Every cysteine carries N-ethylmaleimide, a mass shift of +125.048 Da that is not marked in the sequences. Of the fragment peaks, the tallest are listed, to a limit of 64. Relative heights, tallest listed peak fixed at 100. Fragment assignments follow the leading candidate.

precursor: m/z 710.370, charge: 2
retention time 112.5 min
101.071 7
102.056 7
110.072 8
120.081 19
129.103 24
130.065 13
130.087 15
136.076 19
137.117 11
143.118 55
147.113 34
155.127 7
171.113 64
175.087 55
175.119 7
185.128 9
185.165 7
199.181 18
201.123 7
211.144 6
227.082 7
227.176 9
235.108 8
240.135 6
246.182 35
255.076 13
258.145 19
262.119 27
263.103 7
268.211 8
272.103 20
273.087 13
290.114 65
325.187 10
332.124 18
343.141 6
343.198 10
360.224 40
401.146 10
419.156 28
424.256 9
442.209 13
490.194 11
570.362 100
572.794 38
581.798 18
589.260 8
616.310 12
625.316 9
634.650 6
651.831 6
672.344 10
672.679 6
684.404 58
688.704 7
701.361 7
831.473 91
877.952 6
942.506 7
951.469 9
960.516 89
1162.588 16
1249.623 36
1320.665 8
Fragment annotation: y5 = 570.362; y7 = 831.473; y8 = 960.516; internal SW[+15.9949] = 290.114; b2 = 171.113; y6 = 684.404; a2 = 143.118; y3 = 360.224; y9-H2O^2+ = 572.794; y10 = 1249.623; y2 = 246.182; y1 = 147.113; internal SW[+15.9949]E = 419.156; internal FN = 262.119; y1-H2O = 129.103; internal SW[+15.9949]-H2O = 272.103; b3 = 258.145; imm(F) = 120.081; y9^2+ = 581.798; internal W[+15.9949]E = 332.124; y9 = 1162.588; y1-NH3 = 130.087; b4-H2O = 442.209; y10-H2O^2+ = 616.310; internal ASW[+15.9949]E = 490.194; y3-NH3 = 343.198; internal NPL = 325.187; internal SW[+15.9949]E-H2O = 401.146; y10^2+ = 625.316; internal PLNV = 424.256; y11 = 1320.665; b5 = 589.260; y8-H2O = 942.506; imm(E) = 102.056; precursor-H2O^2+ = 701.361; internal PL = 211.144; b3-H2O = 240.135; y11-H2O^2+ = 651.831
Possible identities:
  VASW[+15.9949]EFNPLNVK: 90%
Chemical formula: C66H98N16O19
Theoretical neutral mass: 1418.7194 Da
Explained intensity: 79%
Cleavages seen: 10 of 11
Taxon: Drosophila melanogaster
Neutral mass: 1418.725 Da
Residues whose order the peaks leave open: P8-L9

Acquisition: The material is from Drosophila melanogaster. Digested with trypsin. Instrument used: Q Exactive Plus. Fragmentation used: HCD.